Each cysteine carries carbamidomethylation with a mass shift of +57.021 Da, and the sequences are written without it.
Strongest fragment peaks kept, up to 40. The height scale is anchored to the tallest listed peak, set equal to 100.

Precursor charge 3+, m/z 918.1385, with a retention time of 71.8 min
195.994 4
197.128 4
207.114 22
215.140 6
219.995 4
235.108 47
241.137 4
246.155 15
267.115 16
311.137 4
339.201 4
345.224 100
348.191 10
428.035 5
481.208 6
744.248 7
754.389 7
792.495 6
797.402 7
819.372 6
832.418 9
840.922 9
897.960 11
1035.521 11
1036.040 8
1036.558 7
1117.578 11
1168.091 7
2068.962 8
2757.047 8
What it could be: {"YALATYYLLSSSEASANLARFDGIR": 0.90}
Modified residues: none | Calculated monoisotopic mass: 2751.3868 Da | Matched intensity: 52% | Cleavages seen: 5 of 24 | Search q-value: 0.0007 | Order not fixed by the main ion series: Y1-A2, A4-L9, S11-D22, G23-R25
Peak annotations:
m/z 345.224: y3
m/z 797.402: y15++
m/z 840.922: y16++
m/z 235.108: b2
m/z 348.191: b3
m/z 207.114: a2

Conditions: Proteomics-type runs of Bacillus samples. Sample conditions: organism: Bacillus sp. Protease: trypsin.